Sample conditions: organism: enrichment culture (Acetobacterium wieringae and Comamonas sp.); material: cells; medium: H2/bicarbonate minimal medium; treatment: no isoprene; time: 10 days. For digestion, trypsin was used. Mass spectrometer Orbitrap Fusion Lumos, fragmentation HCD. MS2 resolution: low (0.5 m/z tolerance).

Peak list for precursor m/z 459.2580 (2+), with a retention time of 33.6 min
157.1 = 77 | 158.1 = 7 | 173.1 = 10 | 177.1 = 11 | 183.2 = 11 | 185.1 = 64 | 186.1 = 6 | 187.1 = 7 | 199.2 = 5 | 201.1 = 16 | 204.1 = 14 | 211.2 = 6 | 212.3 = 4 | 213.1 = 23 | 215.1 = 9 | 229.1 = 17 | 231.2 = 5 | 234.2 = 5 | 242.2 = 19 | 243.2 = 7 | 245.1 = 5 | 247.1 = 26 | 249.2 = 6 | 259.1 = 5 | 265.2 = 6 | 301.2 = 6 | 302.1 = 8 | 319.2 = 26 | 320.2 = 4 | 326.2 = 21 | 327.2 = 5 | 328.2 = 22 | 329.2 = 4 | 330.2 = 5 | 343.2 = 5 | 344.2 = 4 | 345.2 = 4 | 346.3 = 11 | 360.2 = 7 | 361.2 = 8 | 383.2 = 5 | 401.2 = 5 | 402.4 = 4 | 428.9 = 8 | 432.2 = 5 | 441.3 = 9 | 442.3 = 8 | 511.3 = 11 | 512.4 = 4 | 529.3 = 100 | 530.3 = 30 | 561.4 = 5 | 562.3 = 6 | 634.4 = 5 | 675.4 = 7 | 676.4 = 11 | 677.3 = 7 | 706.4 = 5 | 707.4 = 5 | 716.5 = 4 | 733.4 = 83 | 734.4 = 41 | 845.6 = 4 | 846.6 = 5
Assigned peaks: 204.1 -> y2 | 319.2 -> y3 | 432.2 -> y4 | 529.3 -> y5 | 265.2 -> y5 2+ | 676.4 -> y6 | 733.4 -> y7 | 846.6 -> y8 | 185.1 -> b2 | 242.2 -> b3 | 187.1 -> y2-NH3 | 301.2 -> y3-H2O | 302.1 -> y3-NH3 | 511.3 -> y5-H2O | 716.5 -> y7-NH3 | 157.1 -> a2 | 361.2 -> a4 | 530.3 -> y5 isotope | 734.4 -> y7 isotope
Suggested sequence: ALGFPIDGK (confident)
Elemental formula: C43H68N10O12
Monoisotopic mass: 916.5018 Da
Mass error: -0.4 ppm
Matched intensity: 59%
Backbone bonds with an ion: 7 of 8
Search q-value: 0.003
Order taken from the database: G8-K9